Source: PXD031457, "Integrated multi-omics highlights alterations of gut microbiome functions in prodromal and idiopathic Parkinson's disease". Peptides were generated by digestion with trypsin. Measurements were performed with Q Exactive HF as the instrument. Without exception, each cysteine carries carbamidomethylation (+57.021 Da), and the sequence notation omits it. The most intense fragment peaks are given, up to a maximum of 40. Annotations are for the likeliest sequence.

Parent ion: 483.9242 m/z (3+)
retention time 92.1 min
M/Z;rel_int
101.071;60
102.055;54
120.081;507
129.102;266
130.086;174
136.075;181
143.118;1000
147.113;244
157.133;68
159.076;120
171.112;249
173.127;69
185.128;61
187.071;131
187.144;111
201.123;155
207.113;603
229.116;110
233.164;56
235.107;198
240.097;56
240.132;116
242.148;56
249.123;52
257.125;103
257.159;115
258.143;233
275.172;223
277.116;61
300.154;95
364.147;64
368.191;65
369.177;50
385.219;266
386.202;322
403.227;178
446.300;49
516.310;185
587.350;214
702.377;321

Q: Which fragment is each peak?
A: 101.071 = immonium Q, 102.055 = immonium E, 120.081 = immonium F, 129.102 = y1-H2O+, 130.086 = y1-NH3+, 143.118 = a2+, 147.113 = y1+, 157.133 = AI-CO internal, 159.076 = DA-CO internal, 171.112 = b2+, 173.127 = LS-CO internal, 185.128 = AI internal, 187.071 = DA internal, 201.123 = LS internal, 207.113 = SF-CO internal, 229.116 = LD internal, 235.107 = SF internal, 240.132 = b3-H2O+, 242.148 = IQ internal, 249.123 = FE-CO internal, 257.125 = QQ internal, 257.159 = y2-H2O+, 258.143 = b3+, 275.172 = y2+, 277.116 = FE internal, 300.154 = LDA internal, 364.147 = SFE internal, 385.219 = y3-H2O+, 386.202 = y3-NH3+, 403.227 = y3+, 516.310 = y4+, 587.350 = y5+, 702.377 = y6+

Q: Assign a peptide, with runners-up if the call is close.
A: GLSFETLDAIQQK [high]

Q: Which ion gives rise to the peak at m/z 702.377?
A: Identity of m/z 702.377: y6+ - the last 6 residues (DAIQQK), charge 1+.

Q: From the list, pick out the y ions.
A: y1, y2, y3, y4, y5 and y6.

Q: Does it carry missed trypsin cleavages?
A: No, none.